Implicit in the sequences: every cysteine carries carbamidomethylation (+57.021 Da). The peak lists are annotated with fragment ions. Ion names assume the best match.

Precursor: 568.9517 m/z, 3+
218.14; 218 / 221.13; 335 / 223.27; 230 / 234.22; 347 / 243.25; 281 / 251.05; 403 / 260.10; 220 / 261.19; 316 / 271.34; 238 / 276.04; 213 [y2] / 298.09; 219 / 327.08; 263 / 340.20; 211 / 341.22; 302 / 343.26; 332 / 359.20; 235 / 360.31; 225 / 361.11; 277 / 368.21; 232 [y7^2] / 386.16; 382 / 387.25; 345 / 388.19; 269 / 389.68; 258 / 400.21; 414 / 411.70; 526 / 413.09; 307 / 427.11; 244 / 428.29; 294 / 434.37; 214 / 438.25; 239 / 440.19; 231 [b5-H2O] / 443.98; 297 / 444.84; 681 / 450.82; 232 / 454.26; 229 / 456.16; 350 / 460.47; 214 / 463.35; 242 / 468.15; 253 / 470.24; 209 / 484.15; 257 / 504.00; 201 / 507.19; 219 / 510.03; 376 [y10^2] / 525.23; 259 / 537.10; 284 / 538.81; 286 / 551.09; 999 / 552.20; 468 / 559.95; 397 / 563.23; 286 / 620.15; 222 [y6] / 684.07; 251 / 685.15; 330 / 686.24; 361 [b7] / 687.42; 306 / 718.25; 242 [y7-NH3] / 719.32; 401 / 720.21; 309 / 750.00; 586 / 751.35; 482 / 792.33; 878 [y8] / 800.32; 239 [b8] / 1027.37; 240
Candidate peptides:
  GKTNGVENIGDGTSVEK, probability 0.90
Calculated mass: 1703.8326 Da
Error: +0.4 ppm
Share of listed intensity explained: 15%
Organism: Bacillus subtilis
Residues whose order the peaks leave open: G1-E7, G12-V15, E16-K17

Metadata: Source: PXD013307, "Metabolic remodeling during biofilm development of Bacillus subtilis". Sampled organism(s): Bacillus subtilis subsp. subtilis NCIB 3610 = ATCC 6051 = DSM 10. Conditions of this sample: strain: NCIB 3610; material: pellicle biofilm cells; time: 32 h. Protein digestion was performed with trypsin. How were the ions fragmented? By HCD. MS2 resolution: low (0.5 m/z tolerance).